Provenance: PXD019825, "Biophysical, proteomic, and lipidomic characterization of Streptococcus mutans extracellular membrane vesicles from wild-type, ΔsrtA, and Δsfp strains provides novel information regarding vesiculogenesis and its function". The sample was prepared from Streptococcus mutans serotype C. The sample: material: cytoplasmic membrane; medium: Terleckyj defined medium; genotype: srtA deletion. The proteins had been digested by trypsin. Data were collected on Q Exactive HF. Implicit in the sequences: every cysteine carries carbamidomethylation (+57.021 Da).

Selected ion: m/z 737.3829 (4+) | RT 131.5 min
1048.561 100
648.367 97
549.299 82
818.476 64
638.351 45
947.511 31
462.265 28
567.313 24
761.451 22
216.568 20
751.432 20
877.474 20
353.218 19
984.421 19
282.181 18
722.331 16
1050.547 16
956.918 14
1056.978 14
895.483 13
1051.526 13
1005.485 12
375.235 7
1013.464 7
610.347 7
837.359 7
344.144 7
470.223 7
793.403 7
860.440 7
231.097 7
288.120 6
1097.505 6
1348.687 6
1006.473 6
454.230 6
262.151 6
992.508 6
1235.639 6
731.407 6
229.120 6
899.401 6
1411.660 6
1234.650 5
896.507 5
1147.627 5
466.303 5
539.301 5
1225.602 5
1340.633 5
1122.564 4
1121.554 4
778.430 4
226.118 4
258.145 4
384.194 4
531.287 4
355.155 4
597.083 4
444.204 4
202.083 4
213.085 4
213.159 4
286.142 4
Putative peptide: VGEPAIAIGSPLGSDYANSVTEGIVSSLSR
Conf.: confident
Elemental formula: C127H208N34O46
Calculated monoisotopic mass: 2945.4982 Da
Mass error: +1.5 ppm
Intensity explained: 72%
Cleavages seen: 18 of 29
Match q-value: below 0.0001
Organism: Streptococcus mutans
Order taken from the database: V1-E3, P4-A5, G9-S10, P11-A17, S29-R30
Peak annotations: 262.151 y_2+ | 375.235 y_3+ | 462.265 y_4+ | 549.299 y_5+ | 648.367 y_6+ | 761.451 y_7+ | 818.476 y_8+ | 947.511 y_9+ | 1048.561 y_10+ | 1147.627 y_11+ | 1234.650 y_12+ | 1348.687 y_13+ | 286.142 b_3+ | 454.230 b_5+ | 567.313 b_6+ | 638.351 b_7+ | 751.432 b_8+ | 895.483 b_10+ | 531.287 y_5-H2O+ | 877.474 b_10-H2O+ | 258.145 a_3+ | 202.083 int(NS) | 213.085 int(TE-H2O) | 213.159 int(IV) | 231.097 int(TE) | 282.181 int(PAI) | 288.120 int(TEG) | 353.218 int(PAIA) | 466.303 int(PAIAI) | 470.223 int(PLGSD)